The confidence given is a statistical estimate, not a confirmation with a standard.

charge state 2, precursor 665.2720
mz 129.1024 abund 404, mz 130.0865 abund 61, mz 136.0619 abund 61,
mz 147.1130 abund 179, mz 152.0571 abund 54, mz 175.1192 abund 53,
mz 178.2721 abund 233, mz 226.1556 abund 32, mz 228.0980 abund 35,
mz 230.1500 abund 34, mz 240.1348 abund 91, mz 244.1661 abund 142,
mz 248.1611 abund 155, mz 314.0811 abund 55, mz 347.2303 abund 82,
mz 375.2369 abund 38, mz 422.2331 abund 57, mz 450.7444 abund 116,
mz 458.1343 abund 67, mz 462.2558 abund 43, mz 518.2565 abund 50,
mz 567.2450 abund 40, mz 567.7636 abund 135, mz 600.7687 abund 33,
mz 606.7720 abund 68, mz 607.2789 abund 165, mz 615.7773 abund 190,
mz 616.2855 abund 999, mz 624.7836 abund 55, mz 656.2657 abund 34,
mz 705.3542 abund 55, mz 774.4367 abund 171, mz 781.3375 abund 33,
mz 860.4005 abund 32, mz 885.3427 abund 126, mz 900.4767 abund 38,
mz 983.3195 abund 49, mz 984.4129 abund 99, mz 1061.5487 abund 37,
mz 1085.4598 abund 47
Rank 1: not identified
Observed mass: 1328.529 Da

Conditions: Species listed for the study: Saccharomyces cerevisiae and Homo sapiens. Sample details: extract: phosphopeptides (Fe(III)-IMAC enrichment). Tandem mass spectra were obtained on Orbitrap Fusion Lumos.